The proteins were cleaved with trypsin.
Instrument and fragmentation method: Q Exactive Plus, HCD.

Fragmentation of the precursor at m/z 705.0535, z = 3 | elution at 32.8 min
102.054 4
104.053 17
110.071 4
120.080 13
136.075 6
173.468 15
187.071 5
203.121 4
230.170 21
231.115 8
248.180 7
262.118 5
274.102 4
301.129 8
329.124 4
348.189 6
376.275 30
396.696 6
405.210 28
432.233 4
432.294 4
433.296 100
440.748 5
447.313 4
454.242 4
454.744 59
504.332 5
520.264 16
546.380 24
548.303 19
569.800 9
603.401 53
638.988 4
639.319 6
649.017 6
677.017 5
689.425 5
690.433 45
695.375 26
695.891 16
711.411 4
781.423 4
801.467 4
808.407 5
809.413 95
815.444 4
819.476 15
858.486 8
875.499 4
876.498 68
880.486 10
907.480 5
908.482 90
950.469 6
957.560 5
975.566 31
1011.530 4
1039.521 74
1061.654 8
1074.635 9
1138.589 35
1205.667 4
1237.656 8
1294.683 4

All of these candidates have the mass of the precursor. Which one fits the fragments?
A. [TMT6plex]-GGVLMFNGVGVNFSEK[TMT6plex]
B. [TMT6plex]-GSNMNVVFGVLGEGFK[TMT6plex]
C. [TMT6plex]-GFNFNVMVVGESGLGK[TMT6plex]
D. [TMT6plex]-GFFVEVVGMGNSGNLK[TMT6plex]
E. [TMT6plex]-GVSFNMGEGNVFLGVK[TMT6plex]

(C)
Looking at matched b and y ions, we get 1 for A, 1 for B, 18 for C, 3 for D and 1 for E.

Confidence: 0.99
Fragment annotation: 102.054 = imm(E); 104.053 = imm(M); 120.080 = imm(F); 187.071 = int(GE); 203.121 = int(VM-CO); 230.170 = tag ion; 231.115 = int(VM); 262.118 = int(FN); 274.102 = int(GES); 376.275 = y1; 433.296 = y2; 546.380 = y3; 548.303 = b3; 603.401 = y4; 690.433 = y5; 695.375 = b4; 781.423 = a5; 801.467 = y6-H2O; 809.413 = b5; 819.476 = y6; 858.486 = y7-H2O; 876.498 = y7; 880.486 = a6; 908.482 = b6; 957.560 = y8-H2O; 975.566 = y8; 1011.530 = a7; 1039.521 = b7; 1074.635 = y9; 1138.589 = b8; 1205.667 = y10; 1237.656 = b9; 1294.683 = b10